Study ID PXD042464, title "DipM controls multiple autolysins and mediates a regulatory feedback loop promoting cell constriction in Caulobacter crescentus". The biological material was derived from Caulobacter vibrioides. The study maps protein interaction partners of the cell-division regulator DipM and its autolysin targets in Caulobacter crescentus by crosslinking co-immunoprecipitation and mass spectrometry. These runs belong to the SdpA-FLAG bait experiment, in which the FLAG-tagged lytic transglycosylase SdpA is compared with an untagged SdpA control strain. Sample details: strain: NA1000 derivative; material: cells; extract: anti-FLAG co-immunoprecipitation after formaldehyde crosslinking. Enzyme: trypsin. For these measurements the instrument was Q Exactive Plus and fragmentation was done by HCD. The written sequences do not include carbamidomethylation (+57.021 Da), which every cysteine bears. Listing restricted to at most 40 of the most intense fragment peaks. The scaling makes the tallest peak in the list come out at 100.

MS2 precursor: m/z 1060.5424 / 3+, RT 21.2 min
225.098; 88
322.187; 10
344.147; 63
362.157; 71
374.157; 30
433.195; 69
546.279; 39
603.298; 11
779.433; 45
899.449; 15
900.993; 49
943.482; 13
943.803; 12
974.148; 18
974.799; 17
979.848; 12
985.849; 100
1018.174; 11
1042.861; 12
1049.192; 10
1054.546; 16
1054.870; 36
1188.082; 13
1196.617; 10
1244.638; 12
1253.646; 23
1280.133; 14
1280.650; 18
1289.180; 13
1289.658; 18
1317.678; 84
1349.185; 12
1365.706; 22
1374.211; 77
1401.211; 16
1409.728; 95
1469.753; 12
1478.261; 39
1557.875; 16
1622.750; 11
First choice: SHHALGANSFIEDKDTGELRRPHHVDLK
Confidence in the match: highly likely, 90%
Alternatives: none
Monoisotopic mass: 3178.6020 Da; Mass error: +1.0 ppm; Protein match: Large ribosomal subunit protein bL32 (rpmF, B8GW65); Location: 18-45; Organism: Caulobacter vibrioides; Measured neutral mass: 3178.605 Da; Order taken from the database: S1-H2, S9-D13, K14-D15, T16-K28
Fragment matches:
225.098; 88 <b2>
322.187; 10 <internal HAL>
344.147; 63 <b3-H2O>
362.157; 71 <b3>
374.157; 30 <unassigned>
433.195; 69 <b4>
546.279; 39 <b5>
603.298; 11 <b6>
779.433; 45 <y13++>
899.449; 15 <unassigned>
900.993; 49 <y15++>
943.482; 13 <unassigned>
943.803; 12 <unassigned>
974.148; 18 <unassigned>
974.799; 17 <unassigned>
979.848; 12 <unassigned>
985.849; 100 <y26+++>
1018.174; 11 <unassigned>
1042.861; 12 <unassigned>
1049.192; 10 <unassigned>
1054.546; 16 <prec-H2O+++>
1054.870; 36 <prec-NH3+++>
1188.082; 13 <unassigned>
1196.617; 10 <y20++>
1244.638; 12 <y21-H2O++>
1253.646; 23 <y21++>
1280.133; 14 <unassigned>
1280.650; 18 <y22-NH3++>
1289.180; 13 <unassigned>
1289.658; 18 <unassigned>
1317.678; 84 <y23++>
1349.185; 12 <unassigned>
1365.706; 22 <y24-NH3++>
1374.211; 77 <y24++>
1401.211; 16 <y25-NH3++>
1409.728; 95 <y25++>
1469.753; 12 <y26-NH3++>
1478.261; 39 <y26++>
1557.875; 16 <y13>
1622.750; 11 <b15>